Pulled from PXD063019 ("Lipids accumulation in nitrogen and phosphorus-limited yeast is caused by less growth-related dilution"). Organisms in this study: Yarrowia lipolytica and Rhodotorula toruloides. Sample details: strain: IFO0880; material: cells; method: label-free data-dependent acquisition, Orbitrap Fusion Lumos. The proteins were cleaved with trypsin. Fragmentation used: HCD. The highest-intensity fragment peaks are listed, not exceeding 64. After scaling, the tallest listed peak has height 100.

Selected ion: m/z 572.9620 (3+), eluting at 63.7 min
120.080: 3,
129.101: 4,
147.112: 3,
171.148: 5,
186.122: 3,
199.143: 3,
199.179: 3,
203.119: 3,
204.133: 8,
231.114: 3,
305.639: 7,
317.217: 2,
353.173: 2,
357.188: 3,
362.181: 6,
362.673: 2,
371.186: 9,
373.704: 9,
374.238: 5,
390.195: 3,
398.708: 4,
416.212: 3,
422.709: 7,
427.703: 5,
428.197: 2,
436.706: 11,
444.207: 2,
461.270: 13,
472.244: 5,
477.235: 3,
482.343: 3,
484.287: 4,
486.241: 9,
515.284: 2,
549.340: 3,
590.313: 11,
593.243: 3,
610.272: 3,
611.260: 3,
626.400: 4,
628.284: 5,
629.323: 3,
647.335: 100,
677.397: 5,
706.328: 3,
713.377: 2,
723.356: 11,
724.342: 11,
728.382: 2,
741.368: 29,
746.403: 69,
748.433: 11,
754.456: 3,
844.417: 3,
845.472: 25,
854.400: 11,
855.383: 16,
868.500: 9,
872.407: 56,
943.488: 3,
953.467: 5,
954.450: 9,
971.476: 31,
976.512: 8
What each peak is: 147.112 -> y1; 204.133 -> y2; 317.217 -> y3; 374.238 -> y4; 461.270 -> y5; 590.313 -> y6; 647.335 -> y7; 746.403 -> y8; 373.704 -> y8^2+; 845.472 -> y9; 976.512 -> y10; 628.284 -> b6; 741.368 -> b7; 371.186 -> b7^2+; 872.407 -> b8; 436.706 -> b8^2+; 971.476 -> b9; 486.241 -> b9^2+; 129.101 -> y1-H2O; 186.122 -> y2-H2O; 629.323 -> y7-H2O; 610.272 -> b6-H2O; 611.260 -> b6-NH3; 305.639 -> b6-H2O^2+; 723.356 -> b7-H2O; 724.342 -> b7-NH3; 362.181 -> b7-H2O^2+; 362.673 -> b7-NH3^2+; 854.400 -> b8-H2O; 855.383 -> b8-NH3; 427.703 -> b8-H2O^2+; 428.197 -> b8-NH3^2+; 953.467 -> b9-H2O; 954.450 -> b9-NH3; 477.235 -> b9-H2O^2+; 844.417 -> a8; 171.148 -> internal VV-CO; 199.143 -> internal VV; 203.119 -> internal MV-CO; 231.114 -> internal MV; 120.080 -> imm(F)
Top hit: QGGHFTLMVVGESGLGK (99%)
Modifications: none
Elemental formula: C75H121N21O23S
Monoisotopic mass: 1715.8665 Da
Precursor mass error: -1.3 ppm
Explained intensity: 86%
Measured neutral mass: 1715.864 Da
Another precursor seems to contribute: RVLISGAGNVAQFAALK [z=3] - 482.343 -> b4; 549.340 -> y5; 626.400 -> b6; 677.397 -> y6; 748.433 -> y7; 754.456 -> b8; 868.500 -> b9